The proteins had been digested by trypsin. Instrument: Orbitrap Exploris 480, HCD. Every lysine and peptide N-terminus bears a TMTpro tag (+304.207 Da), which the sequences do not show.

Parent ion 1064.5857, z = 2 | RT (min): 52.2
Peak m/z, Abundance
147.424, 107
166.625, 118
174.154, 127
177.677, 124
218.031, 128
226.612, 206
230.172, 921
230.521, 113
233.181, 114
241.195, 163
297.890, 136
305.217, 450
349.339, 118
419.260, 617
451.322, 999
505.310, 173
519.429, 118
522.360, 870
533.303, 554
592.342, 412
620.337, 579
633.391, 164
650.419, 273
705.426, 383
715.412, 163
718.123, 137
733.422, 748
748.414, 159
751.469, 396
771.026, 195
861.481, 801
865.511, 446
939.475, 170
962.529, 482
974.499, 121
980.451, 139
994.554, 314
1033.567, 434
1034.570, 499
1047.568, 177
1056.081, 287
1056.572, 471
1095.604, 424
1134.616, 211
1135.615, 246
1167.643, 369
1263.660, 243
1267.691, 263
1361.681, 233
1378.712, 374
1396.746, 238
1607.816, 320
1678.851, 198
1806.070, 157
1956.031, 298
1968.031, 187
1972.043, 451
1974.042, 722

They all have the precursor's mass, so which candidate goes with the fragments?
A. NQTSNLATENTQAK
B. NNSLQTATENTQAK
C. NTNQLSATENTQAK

B
Matched fragment ions of the b and y series: 12 for A, 17 for B and 12 for C.

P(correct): 99%
Matched peaks: 451.322 -> y1, 522.360 -> y2, 650.419 -> y3, 751.469 -> y4, 865.511 -> y5, 994.554 -> y6, 1095.604 -> y7, 1267.691 -> y9, 419.260 -> b1, 533.303 -> b2, 620.337 -> b3, 733.422 -> b4, 861.481 -> b5, 962.529 -> b6, 1033.567 -> b7, 1134.616 -> b8, 1263.660 -> b9, 633.391 -> y3-NH3, 1378.712 -> y10-NH3, 715.412 -> b4-H2O, 505.310 -> a2, 592.342 -> a3, 705.426 -> a4, 1056.081 -> precursor-NH3++, 305.217 -> whole tag, 1034.570 -> b7 M+1, 1135.615 -> b8 M+1